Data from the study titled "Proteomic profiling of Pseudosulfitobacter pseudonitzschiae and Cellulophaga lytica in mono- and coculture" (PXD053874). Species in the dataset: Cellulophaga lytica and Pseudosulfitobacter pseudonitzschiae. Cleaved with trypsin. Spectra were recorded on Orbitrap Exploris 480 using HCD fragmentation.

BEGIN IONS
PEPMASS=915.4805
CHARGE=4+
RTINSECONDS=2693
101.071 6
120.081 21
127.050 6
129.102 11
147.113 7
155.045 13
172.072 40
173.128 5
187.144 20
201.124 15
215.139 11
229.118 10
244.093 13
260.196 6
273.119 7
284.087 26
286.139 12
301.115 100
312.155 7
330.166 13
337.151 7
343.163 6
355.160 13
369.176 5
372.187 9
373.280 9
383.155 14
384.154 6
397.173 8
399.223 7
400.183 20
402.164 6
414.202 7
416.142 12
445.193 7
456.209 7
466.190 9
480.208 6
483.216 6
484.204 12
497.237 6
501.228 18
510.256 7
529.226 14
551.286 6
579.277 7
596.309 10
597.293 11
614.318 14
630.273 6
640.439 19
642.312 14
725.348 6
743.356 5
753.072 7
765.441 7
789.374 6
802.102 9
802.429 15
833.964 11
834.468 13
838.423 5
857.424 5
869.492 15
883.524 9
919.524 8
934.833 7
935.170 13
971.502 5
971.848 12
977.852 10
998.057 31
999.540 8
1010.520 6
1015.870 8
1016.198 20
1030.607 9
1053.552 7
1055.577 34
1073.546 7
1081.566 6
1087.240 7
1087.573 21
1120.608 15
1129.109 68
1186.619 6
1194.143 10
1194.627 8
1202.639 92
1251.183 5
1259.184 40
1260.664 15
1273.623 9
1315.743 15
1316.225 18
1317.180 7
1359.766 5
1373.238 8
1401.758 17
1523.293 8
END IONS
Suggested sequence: GNEVTLDQGDLLFFDGTVAHGISNKFNEPAVLLK [almost certain, 99%]
Mods: none; Elemental formula: C165H256N42O52; Error: +6.8 ppm; Backbone bonds with an ion: 23 of 33; Observed mass: 3657.893 Da; Order not fixed by the main ion series: G1-N2, D7-Q8, G16-V18, G21-I22, S23-K25, N27-E28, P29-V31
Peak annotations: Q immonium 101.071, F immonium 120.081, y1-H2O 129.102, y1 147.113, b2-NH3 155.045, b2 172.072, internal VT-CO 173.128, y3 2+ 187.144, internal VT 201.124, internal TL 215.139, internal EV 229.118, internal NE 244.093, y2 260.196, a3 273.119, b3-NH3 284.087, internal GDL 286.139, b3 301.115, internal EVT-H2O 312.155, internal EVT 330.166, internal NEV 343.163, a4 372.187, y3 373.280, b4-NH3 383.155, internal GDLL 399.223, b4 400.183, internal LDQG 414.202, internal DQGD 416.142, b5-H2O 483.216, b5-NH3 484.204, b5 501.228, b6-H2O 596.309, b6-NH3 597.293, b6 614.318, y6 640.439, y21 3+ 753.072, y14 2+ 765.441, y22 3+ 802.102, y22 3+ 13C 802.429, y15 2+ 833.964, y15 2+ 13C 834.468, y16 2+ 869.492, y8 883.524, y26 3+ 934.833, y26 3+ 13C 935.170, y19 2+ 998.057, y28 3+ 1015.870, y28 3+ 13C 1016.198, y9 1030.607, y29 3+ 1053.552, y20 2+ 1055.577, y30 3+ 1087.240, y30 3+ 13C 1087.573, y21-NH3 2+ 1120.608, y21 2+ 1129.109, y22-NH3 2+ 1194.143, y22 2+ 1202.639, y23 2+ 1259.184, y24 2+ 1315.743, y12 1359.766, y25 2+ 1373.238, y26 2+ 1401.758, y28 2+ 1523.293